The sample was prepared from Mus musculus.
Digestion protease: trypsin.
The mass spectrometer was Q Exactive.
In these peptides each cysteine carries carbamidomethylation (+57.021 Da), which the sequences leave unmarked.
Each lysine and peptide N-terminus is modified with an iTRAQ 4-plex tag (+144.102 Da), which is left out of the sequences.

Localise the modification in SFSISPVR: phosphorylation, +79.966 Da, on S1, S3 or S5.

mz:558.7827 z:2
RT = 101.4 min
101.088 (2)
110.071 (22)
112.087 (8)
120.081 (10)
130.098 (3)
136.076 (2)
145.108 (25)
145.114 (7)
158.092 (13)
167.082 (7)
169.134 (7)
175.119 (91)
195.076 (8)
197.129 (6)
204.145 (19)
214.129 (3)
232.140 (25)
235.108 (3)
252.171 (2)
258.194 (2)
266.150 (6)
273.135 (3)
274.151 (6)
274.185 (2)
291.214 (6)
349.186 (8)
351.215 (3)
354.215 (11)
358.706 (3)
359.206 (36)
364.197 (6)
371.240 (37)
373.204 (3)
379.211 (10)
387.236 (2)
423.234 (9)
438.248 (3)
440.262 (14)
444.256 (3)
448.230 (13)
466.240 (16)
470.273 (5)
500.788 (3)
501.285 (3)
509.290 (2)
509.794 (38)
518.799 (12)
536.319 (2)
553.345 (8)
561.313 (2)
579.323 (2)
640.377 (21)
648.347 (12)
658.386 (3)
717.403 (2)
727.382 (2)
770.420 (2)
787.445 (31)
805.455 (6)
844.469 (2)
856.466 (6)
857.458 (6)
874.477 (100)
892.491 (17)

Putting the modification on S5 matches b3 at 466.240 and b4 at 579.323; putting it on S3 does not. S5 fits b1 at 232.140, b2 at 379.211 and b3 at 466.240; the alternative, S1, fails to. Modified at S5: SFSIS(ph)PVR.

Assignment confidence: firm, 99%
Identified fragments: {"y1": 175.119, "precursor-H3PO4++": 509.794, "y3": 371.240, "y7-H3PO4": 787.445, "b1": 232.140, "cleaved tag": 145.108, "y6-H3PO4": 640.377, "a1": 204.145, "b3": 466.240, "y4-H3PO4": 440.262, "b3-H2O": 448.230, "y1-NH3": 158.092, "b5-H3PO4": 648.347, "y3-NH3": 354.215, "Imm-F": 120.081, "b2": 379.211, "y5-H3PO4": 553.345, "Imm-R-NH3": 112.087, "int(PV-CO)": 169.134, "int(PV)": 197.129, "a3": 438.248, "a2": 351.215, "int(FS)": 235.108, "b4-H2O": 561.313, "b7-H3PO4": 844.469, "b4": 579.323, "y2": 274.185}